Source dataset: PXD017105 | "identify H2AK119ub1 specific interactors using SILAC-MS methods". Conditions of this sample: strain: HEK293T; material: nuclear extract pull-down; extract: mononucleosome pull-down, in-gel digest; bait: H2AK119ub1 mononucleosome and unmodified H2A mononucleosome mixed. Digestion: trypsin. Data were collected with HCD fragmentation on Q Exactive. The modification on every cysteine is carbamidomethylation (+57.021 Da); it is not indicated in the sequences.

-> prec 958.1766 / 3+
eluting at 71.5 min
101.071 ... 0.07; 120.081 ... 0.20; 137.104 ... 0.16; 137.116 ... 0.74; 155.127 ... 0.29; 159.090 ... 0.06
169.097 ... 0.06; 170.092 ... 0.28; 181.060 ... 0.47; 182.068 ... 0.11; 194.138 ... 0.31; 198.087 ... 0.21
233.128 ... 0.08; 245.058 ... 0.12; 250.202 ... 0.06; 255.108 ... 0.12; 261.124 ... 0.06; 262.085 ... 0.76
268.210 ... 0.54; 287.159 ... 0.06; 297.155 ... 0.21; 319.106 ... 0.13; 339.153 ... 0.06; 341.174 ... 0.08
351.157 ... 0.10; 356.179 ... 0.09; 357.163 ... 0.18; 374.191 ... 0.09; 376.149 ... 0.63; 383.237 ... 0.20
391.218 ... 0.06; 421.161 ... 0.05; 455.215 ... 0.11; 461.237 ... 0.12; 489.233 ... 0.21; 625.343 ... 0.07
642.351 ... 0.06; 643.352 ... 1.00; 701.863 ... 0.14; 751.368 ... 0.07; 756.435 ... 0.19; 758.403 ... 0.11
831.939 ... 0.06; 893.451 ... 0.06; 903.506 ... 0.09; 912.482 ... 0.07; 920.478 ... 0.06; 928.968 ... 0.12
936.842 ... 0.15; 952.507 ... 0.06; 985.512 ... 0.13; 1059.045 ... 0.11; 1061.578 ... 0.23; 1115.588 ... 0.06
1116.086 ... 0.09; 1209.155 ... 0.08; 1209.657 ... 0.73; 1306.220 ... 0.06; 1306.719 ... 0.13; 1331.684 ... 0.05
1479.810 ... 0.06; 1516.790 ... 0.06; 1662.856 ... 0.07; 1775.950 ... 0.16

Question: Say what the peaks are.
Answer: 155.127 = y1 +K(+8) | 268.210 = y2 +L | 383.237 = y3 +D | 643.352 = y5 +PY | 756.435 = y6 +L | 903.506 = y7 +F | 1061.578 = y18²⁺ | 1209.657 = y21²⁺ +PAQ | 1306.220 = y23²⁺ +GK(+8) | 262.085 = b2 +NM(ox) | 319.106 = b3 +G | 455.215 = b4 +K(+8) | 751.368 = b7 +PAQ | 893.451 = b16²⁺ | 928.968 = b17²⁺ +A | 985.512 = b18²⁺ +L | 1059.045 = b19²⁺ +F | 1115.588 = b20²⁺ +L | 137.116 = y1-H2O | 250.202 = y2-H2O | 625.343 = y5-H2O | 912.482 = y15-NH3²⁺ | 198.087 = b2-CH4SO | 245.058 = b2-NH3 | 255.108 = b3-CH4SO | 391.218 = b4-CH4SO | 936.842 = prec-CH4SO³⁺ | 952.507 = prec-NH3³⁺ | 169.097 = internal PA | 194.138 = internal GK(+8) | 233.128 = internal PY-CO | 261.124 = internal PY | 297.155 = internal PAQ | 341.174 = internal M(ox)GK(+8) | 376.149 = internal PYD | 461.237 = internal EALF | 489.233 = internal LPYD | 101.071 = Q immonium | 120.081 = F immonium | 1116.086 = b20²⁺+i | 1306.719 = y23²⁺+i

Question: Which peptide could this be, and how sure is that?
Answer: NM(ox)GK(+8)PAQPALSR(+10)EELEALFLPYDLK(+8), confident, 99%

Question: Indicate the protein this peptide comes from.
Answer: RNA cytidine acetyltransferase (NAT10, Q9H0A0), residues 799 to 823.

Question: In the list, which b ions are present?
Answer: b2, b3, b4, b7, b16, b17, b18, b19 and b20.

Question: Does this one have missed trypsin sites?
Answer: Zero.

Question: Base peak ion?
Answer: m/z 643.352 is y5: the last 5 residues (PYDLK), charge 1+.